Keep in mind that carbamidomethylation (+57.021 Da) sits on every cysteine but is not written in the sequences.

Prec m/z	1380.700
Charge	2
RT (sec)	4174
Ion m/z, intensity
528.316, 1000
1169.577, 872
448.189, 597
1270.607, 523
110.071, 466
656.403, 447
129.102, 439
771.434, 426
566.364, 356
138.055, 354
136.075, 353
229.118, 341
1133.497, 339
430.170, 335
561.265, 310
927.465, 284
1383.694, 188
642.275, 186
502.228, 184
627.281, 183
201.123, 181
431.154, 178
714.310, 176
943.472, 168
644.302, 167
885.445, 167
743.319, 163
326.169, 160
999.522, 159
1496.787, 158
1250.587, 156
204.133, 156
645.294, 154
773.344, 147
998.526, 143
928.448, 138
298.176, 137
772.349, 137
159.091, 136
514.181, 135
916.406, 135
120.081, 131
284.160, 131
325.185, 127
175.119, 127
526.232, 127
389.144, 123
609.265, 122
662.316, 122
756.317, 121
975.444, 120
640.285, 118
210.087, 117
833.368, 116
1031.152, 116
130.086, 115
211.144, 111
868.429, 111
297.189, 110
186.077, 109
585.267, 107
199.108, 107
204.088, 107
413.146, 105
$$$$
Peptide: [+42.0106]-QGYGLTETTSAILITPEGDDKPGAVGK
Reliability: 40%
Other contenders: nothing close
Annotation: y6 = 528.32, y12 = 1169.58, b4 = 448.19, y13 = 1270.61, y7 = 656.40, y1-H2O = 129.10, y8 = 771.43, immonium Y = 136.08, b11-H2O = 1133.50, b4-H2O = 430.17, b5 = 561.27, y14 = 1383.69, b4-NH3 = 431.15, y10 = 943.47, b6-H2O = 644.30, y15 = 1496.79, y2 = 204.13, b6-NH3 = 645.29, b7-H2O = 773.34, int(PGAV) = 325.19, b6 = 662.32, b9-H2O = 975.44, b2-H2O = 210.09, y1-NH3 = 130.09, int(TP) = 199.11

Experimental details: Proteolysis was carried out with trypsin. Mass spectrometer Q Exactive, fragmentation HCD.